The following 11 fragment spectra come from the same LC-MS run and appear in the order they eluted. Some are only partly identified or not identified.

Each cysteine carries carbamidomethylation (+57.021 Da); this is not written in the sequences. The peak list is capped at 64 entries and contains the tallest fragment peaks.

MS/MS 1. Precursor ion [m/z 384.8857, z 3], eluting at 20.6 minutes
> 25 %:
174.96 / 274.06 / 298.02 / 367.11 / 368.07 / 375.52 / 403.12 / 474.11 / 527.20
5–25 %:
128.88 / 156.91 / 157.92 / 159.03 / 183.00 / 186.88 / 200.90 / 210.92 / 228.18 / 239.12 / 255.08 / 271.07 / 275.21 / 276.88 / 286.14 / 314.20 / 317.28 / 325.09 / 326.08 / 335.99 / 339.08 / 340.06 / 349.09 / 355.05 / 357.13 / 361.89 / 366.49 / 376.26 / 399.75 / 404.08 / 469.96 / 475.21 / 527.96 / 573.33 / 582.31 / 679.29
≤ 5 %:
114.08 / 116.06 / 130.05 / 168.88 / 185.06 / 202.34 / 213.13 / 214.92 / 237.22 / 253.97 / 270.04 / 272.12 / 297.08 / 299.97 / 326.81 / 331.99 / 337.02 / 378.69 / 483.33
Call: [Gln->pyro-Glu]-QVIGQVAADLR
Confidence: 85%
Lower-ranked matches: none of these (confidence 15%)
Mods: cyclisation to pyroglutamate on the N-terminus
Precursor mass error: +4.7 ppm
Cleavages seen: 4 of 10
Protein's organism: Escherichia coli
Peak assignments: y1 = 174.96 | y3 = 403.12 | y4 = 474.11 | b2 = 210.92 | b7 = 679.29 | b7++ = 340.06 | b8++ = 375.52 | y1-NH3 = 157.92 | y2-H2O = 270.04 | y2-NH3 = 271.07 | a2 = 183.00 | y3 13C = 404.08 | y4 13C = 475.21

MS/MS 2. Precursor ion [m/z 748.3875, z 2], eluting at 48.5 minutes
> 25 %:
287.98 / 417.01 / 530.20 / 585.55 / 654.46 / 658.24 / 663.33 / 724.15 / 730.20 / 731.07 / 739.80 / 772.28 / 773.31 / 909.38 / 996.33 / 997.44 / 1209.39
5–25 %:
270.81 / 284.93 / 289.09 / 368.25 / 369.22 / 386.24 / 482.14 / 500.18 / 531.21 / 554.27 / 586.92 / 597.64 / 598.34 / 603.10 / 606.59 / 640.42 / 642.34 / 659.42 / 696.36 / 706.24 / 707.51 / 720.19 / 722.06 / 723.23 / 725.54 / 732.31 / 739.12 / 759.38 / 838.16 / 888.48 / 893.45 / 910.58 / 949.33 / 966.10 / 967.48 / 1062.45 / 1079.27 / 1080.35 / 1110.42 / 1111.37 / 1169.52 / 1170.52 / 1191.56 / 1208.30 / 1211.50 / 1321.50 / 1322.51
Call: GLNTNSHNQLEIR
Confidence: 99%
Mods: none
Precursor mass error: +4.4 ppm
Cleavages seen: 12 of 12
Protein's organism: Escherichia coli
Peak assignments: y2 = 287.98 | y3 = 417.01 | y4 = 530.20 | y5 = 658.24 | y6 = 772.28 | y7 = 909.38 | y8 = 996.33 | y9 = 1110.42 | y10 = 1211.50 | y10++ = 606.59 | y11++ = 663.33 | y12++ = 720.19 | b3 = 284.93 | b5 = 500.18 | b7 = 724.15 | b8 = 838.16 | b10 = 1079.27 | b11 = 1208.30 | b12 = 1321.50 | b5-H2O = 482.14 | b7-H2O = 706.24 | b9-NH3 = 949.33 | precursor-H2O++ = 739.12 | y4 13C = 531.21 | y5 13C = 659.42 | y6 13C = 773.31 | y7 13C = 910.58 | y8 13C = 997.44 | b10 13C = 1080.35 | y9 13C = 1111.37 | b12 13C = 1322.51

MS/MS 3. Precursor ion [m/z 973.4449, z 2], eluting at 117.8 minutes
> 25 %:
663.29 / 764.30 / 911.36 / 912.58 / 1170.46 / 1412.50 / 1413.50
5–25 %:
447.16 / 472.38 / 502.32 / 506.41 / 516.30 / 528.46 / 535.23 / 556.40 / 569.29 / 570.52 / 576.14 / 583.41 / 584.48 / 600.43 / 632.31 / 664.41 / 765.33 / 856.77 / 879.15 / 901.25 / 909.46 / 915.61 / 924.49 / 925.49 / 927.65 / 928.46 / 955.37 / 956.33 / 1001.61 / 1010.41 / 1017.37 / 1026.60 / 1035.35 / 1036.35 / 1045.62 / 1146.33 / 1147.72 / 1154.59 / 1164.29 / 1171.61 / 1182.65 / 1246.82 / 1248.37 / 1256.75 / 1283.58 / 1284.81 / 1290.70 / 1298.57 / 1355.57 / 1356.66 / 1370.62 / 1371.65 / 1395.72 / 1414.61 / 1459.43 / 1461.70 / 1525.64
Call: GFESIGGQCVFTSEWNK
Confidence: 99%
Mods: only the fixed ones
Precursor mass error: +3.9 ppm
Cleavages seen: 11 of 16
Protein's organism: Escherichia coli
Peak assignments: y3 = 447.16 | y4 = 576.14 | y5 = 663.29 | y6 = 764.30 | y7 = 911.36 | y8 = 1010.41 | y9 = 1170.46 | y10 = 1298.57 | y11 = 1355.57 | y12 = 1412.50 | y13 = 1525.64 | b10 = 1035.35 | b12 = 1283.58 | b13 = 1370.62 | b5-H2O = 516.30 | b10-H2O = 1017.37 | y5 13C = 664.41 | y6 13C = 765.33 | b10 13C = 1036.35 | y9 13C = 1171.61 | y11 13C = 1356.66 | b13 13C = 1371.65 | y12 13C = 1413.50

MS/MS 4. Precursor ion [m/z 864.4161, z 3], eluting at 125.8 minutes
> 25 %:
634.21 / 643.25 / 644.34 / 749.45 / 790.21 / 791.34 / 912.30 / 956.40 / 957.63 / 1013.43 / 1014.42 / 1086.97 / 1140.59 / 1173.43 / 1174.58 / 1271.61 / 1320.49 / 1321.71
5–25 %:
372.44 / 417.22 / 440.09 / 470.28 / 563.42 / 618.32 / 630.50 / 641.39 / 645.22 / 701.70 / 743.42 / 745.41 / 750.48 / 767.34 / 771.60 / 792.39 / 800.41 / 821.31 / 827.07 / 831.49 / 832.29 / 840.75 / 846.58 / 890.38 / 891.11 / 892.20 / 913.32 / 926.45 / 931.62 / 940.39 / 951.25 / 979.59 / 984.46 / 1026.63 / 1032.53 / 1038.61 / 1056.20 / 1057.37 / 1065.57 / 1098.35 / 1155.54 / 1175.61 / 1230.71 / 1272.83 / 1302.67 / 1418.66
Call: VEKDAEGNITTIFCTYDADTLSK
Confidence: 90%
Mods: only the fixed ones
Precursor mass error: +6.0 ppm
Cleavages seen: 8 of 22
Protein's organism: Escherichia coli
Peak assignments: y6 = 634.21 | y7 = 749.45 | y8 = 912.30 | y9 = 1013.43 | y10 = 1173.43 | y11 = 1320.49 | b9 = 956.40 | b10 = 1057.37 | b12 = 1271.61 | b13 = 1418.66 | b17++ = 979.59 | b15-H2O++ or y22+++ = 831.49 | y7 13C = 750.48 | y8 13C = 913.32 | y9 13C = 1014.42 | y10 13C = 1174.58

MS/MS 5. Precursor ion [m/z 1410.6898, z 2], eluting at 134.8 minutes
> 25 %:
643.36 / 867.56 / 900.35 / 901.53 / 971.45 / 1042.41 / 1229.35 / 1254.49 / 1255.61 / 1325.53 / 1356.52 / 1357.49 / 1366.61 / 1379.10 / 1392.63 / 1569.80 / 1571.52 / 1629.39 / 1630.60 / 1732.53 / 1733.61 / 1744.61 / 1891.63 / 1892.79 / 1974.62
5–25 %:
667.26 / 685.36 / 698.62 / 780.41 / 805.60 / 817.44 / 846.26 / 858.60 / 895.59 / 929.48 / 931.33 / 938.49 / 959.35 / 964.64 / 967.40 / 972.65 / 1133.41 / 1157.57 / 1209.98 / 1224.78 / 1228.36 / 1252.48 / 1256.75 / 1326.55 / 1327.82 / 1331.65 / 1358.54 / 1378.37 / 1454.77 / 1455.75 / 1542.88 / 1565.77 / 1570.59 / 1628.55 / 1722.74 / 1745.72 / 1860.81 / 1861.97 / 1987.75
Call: TQTGALIMIFDSADGAADAAPAQAEEKK
Confidence: 90%
Mods: none
Precursor mass error: +0.1 ppm
Cleavages seen: 9 of 27
Protein's organism: Escherichia coli
Peak assignments: y8 = 900.35 | y9 = 971.45 | y10 = 1042.41 | y11 = 1157.57 | y12 = 1228.36 | y14 = 1356.52 | y18 = 1744.61 | y19 = 1891.63 | b7 = 685.36 | b9 = 929.48 | y20-NH3 = 1987.75 | b7-H2O = 667.26 | b13-H2O = 1331.65 | y8 13C = 901.53 | y9 13C = 972.65 | y14 13C = 1357.49 | y18 13C = 1745.72

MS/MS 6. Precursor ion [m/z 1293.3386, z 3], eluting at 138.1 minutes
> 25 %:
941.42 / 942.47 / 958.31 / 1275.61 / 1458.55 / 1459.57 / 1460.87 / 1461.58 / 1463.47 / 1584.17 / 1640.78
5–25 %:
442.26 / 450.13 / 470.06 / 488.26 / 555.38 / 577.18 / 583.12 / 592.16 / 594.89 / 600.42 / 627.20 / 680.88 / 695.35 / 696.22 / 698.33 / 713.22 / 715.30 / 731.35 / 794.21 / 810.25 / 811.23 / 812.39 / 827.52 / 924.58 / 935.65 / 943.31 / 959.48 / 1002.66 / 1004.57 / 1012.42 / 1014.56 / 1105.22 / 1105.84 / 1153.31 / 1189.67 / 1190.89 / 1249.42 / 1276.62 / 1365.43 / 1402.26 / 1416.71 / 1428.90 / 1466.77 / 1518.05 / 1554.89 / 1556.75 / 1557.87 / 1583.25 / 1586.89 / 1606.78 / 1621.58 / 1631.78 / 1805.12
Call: SGDNIILNMPNNVTFDSSSATLKPAGANTLTGVAM[Oxidation]VLK
Confidence: 60%
Lower-ranked matches: none of these (confidence 40%)
Peak assignments: y5 = 577.18 | y15 = 1458.55 | y16 = 1586.89 | y29++ = 1460.87 | y31++ = 1583.25 | b7 = 713.22 | b9 = 958.31 | y4-H2O = 488.26 | y7-H2O = 715.30 | y21-H2O++ = 1014.56 | b5-NH3 = 470.06 | b6-NH3 = 583.12 | b7-NH3 = 696.22 | b8-NH3 = 810.25 | b13-NH3 = 1365.43 | b8-NH3 13C = 811.23 | b9 13C = 959.48 | y15 13C = 1459.57

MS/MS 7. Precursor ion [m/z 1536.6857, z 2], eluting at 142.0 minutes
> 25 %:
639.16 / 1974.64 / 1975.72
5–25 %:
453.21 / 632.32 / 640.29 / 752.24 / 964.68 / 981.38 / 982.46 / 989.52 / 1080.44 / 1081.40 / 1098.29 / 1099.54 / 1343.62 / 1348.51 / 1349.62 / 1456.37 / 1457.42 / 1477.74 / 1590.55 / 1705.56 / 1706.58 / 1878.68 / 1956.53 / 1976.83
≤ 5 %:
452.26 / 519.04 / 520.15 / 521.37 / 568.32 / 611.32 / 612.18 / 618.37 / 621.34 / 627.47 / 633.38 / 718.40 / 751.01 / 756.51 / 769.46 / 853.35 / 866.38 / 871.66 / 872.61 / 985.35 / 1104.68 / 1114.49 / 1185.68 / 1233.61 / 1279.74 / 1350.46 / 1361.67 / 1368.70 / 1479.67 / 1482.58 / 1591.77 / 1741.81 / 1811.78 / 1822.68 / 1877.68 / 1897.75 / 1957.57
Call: QPEDWLDDVPGDDIEDEDDEIIWVSK
Confidence: 90%
Mods: none
Precursor mass error: +5.2 ppm
Cleavages seen: 10 of 25
Protein's organism: Escherichia coli
Peak assignments: y4 = 519.04 | y5 = 632.32 | y8 = 989.52 | y10 = 1233.61 | y11 = 1348.51 | y12 = 1477.74 | y13 = 1590.55 | y14 = 1705.56 | y14++ = 853.35 | y16 = 1877.68 | y17 = 1974.64 | b9 = 1098.29 | b13 = 1482.58 | b4-NH3 = 453.21 | b5-NH3 = 639.16 | b6-NH3 = 752.24 | b7-H2O = 866.38 | b8-H2O = 981.38 | b9-H2O = 1080.44 | b15-H2O = 1706.58 | b16-NH3 = 1822.68 | y4 13C = 520.15 | y5 13C = 633.38 | b5-NH3 13C = 640.29 | y16 13C = 1878.68 | y17 13C = 1975.72

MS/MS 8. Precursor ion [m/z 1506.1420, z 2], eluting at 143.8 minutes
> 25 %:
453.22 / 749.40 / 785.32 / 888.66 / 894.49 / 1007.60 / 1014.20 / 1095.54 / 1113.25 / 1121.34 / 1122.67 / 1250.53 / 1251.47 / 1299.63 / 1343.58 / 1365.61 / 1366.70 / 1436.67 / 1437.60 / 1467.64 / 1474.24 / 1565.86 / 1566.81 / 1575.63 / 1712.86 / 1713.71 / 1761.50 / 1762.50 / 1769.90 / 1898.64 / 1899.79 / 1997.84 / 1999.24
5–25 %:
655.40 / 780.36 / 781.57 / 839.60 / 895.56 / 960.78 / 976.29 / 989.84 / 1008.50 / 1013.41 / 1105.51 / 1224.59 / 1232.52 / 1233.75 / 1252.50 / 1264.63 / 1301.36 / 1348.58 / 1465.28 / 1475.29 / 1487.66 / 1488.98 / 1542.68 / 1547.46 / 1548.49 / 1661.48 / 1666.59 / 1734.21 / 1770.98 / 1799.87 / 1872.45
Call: GGPDGGDGGDGGDVWM[Oxidation]EADENLNTLIDYR
Confidence: 90%
Mods: oxidation on M16
Precursor mass error: +5.7 ppm
Cleavages seen: 13 of 28
Protein's organism: Escherichia coli
Peak assignments: y3 = 453.22 | y6 = 780.36 | y7 = 894.49 | y8 = 1007.60 | y9 = 1121.34 | y10 = 1250.53 | y11 = 1365.61 | y12 = 1436.67 | y13 = 1565.86 | y14 = 1712.86 | y15 = 1898.64 | y16 = 1997.84 | b10 = 785.32 | b13 = 1014.20 | b14 = 1113.25 | b15 = 1299.63 | b17 = 1575.63 | b19 = 1761.50 | y10-H2O = 1232.52 | y11-NH3 = 1348.58 | y7 13C = 895.56 | y8 13C = 1008.50 | y10 13C = 1251.47 | y11 13C = 1366.70 | y12 13C = 1437.60 | y13 13C = 1566.81 | y14 13C = 1713.71 | b19 13C = 1762.50 | y15 13C = 1899.79

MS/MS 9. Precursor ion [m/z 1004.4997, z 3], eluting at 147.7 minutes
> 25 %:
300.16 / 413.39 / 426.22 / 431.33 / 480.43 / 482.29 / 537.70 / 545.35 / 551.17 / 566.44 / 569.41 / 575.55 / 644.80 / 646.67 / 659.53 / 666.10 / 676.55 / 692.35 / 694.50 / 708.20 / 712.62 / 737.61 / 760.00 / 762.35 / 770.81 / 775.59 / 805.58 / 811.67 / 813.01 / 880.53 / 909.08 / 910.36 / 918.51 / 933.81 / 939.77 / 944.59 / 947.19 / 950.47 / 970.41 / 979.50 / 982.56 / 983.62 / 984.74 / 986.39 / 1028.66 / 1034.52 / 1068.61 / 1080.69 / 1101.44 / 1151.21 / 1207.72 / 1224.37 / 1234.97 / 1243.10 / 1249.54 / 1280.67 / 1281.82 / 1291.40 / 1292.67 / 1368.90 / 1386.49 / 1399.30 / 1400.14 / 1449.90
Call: LTDTPAIVSTDADEMSTQMAKLFAAAGQK
Confidence: 90%
Mods: none
Precursor mass error: +4.8 ppm
Cleavages seen: 10 of 28
Protein's organism: Escherichia coli
Peak assignments: y6 = 545.35 | y7 = 692.35 | y8 = 805.58 | y9 = 933.81 | y21++ = 1101.44 | y24++ = 1243.10 | y25++ = 1291.40 | y27++ = 1399.30 | y28++ = 1449.90 | b4 = 431.33 | b7 = 712.62 | b8 = 811.67 | b4-H2O = 413.39 | b10-NH3 = 982.56

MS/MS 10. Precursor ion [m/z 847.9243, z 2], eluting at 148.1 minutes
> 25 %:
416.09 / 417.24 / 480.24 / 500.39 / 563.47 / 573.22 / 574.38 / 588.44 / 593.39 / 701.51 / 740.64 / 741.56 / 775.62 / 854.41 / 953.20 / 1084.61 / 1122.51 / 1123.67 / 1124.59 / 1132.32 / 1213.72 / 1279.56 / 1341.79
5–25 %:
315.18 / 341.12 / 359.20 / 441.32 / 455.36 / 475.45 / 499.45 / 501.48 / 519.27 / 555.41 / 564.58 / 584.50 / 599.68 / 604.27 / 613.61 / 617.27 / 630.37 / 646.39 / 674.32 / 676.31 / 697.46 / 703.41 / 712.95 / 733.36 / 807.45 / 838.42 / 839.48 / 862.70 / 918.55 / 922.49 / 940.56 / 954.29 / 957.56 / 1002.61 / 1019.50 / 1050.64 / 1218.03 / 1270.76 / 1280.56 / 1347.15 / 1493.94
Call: VDPNFPFAMLFPGSR
Confidence: 90%
Mods: none
Precursor mass error: +3.2 ppm
Cleavages seen: 6 of 14
Protein's organism: Escherichia coli
Peak assignments: y4 = 416.09 | y5 = 563.47 | y6 = 676.31 | y7 = 807.45 | y10 = 1122.51 | y13++ = 740.64 | b5 = 573.22 | b9 = 1019.50 | b10 = 1132.32 | b11 = 1279.56 | y5 13C = 564.58 | b5 13C = 574.38 | y10 13C = 1123.67 | b11 13C = 1280.56

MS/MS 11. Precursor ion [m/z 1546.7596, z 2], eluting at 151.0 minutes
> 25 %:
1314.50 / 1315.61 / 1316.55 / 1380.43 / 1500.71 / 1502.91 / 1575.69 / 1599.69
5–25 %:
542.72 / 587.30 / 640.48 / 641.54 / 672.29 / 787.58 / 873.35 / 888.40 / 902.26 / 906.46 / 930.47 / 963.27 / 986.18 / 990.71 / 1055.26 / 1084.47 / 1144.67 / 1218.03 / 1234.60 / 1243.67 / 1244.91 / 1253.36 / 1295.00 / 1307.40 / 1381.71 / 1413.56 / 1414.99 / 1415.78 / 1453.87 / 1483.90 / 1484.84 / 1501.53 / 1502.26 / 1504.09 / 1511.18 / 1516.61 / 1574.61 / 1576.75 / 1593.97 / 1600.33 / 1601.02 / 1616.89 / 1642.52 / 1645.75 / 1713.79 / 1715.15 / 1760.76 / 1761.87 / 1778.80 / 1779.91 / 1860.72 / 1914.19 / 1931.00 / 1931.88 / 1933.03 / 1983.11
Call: AANAFDVDGETAAM[Oxidation]LVSVAMNDDQPIAVLK
Confidence: 90%
Mods: oxidation on M14
Precursor mass error: +6.6 ppm
Cleavages seen: 8 of 29
Protein's organism: Escherichia coli
Peak assignments: y12 = 1314.50 | y13 = 1413.56 | y14 = 1500.71 | y15 = 1599.69 | y17++ = 930.47 | y18 = 1931.00 | y29++ = 1511.18 | b14 = 1380.43 | b18 = 1778.80 | y29-H2O++ = 1502.26 | b7-NH3 = 672.29 | b16-H2O = 1574.61 | b18-H2O = 1760.76 | y12 13C = 1315.61 | y14 13C = 1501.53 | b18 13C = 1779.91

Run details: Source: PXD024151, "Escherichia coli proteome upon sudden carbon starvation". Species: Escherichia coli. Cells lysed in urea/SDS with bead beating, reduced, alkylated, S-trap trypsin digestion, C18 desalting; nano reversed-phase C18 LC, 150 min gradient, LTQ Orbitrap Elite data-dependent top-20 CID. Experimental condition: material: cells. Protein cleavage by trypsin. Fragmentation: CID; instrument: LTQ Orbitrap Elite. Expect fragment mass errors of up to 0.5 m/z.